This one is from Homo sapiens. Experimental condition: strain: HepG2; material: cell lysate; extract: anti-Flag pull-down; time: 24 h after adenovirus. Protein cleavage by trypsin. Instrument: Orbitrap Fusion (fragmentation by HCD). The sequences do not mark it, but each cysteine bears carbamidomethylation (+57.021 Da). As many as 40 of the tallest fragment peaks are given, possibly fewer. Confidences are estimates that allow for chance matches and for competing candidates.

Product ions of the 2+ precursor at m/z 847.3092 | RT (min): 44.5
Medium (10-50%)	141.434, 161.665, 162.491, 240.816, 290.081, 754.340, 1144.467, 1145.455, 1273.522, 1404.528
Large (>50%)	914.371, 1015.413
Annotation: 290.081 b2, 754.340 y6, 914.371 y7, 1015.413 y8, 1144.467 y9, 1273.522 y10, 1404.528 y11
Interpretation: ECMEETCSYEEAR [99%]
PTMs: only the fixed ones; Molecular formula: C65H100N18O29S3; Calculated monoisotopic mass: 1692.6066 Da; Precursor error: -1.6 ppm; Cleavages seen: 6 of 12; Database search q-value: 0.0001; Residues the ladder does not order: E1-C2, S8-R13